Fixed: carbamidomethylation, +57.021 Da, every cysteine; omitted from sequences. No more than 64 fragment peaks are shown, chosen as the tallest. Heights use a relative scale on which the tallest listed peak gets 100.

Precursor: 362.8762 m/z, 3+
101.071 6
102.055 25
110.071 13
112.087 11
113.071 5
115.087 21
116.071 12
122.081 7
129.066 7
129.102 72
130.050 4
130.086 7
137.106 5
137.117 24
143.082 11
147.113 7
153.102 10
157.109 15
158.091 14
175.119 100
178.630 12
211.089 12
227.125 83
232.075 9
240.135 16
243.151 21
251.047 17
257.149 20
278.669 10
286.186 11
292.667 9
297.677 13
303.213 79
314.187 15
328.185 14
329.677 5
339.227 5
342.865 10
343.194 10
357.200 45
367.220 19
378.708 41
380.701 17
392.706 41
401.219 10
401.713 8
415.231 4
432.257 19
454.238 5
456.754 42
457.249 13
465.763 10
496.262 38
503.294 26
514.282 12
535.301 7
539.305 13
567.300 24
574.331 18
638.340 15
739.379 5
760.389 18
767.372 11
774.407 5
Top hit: RRAEAAEKR - high
Mods: none; Elemental formula: C43H79N19O14; Theoretical neutral mass: 1085.6054 Da; Precursor mass error: +1.3 ppm; Backbone bonds with an ion: 7 of 8; Species: Homo sapiens
Peak annotations: y1+ at 175.119; y2+ at 303.213; y3+ at 432.257; y4+ at 503.294; y5+ at 574.331; y7+ at 774.407; y8++ at 465.763; b2++ at 157.109; b4++ at 257.149; b5++ at 292.667; b6++ at 328.185; b7++ at 392.706; b8++ at 456.754; y1-NH3+ at 158.091; y2-NH3+ at 286.186; y3-NH3+ at 415.231; y7-H2O++ at 378.708; y8-NH3++ at 457.249; b3-NH3+ at 367.220; b4-NH3+ at 496.262; b5-NH3+ at 567.300; b6-NH3+ at 638.340; p-NH3+++ at 357.200; AA-CO internal at 115.087; AA internal at 143.082; E immonium at 102.055; R-NH3 immonium at 112.087

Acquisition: Sample source (organism): Homo sapiens. For digestion, trypsin was used. Peptide fragmentation: HCD.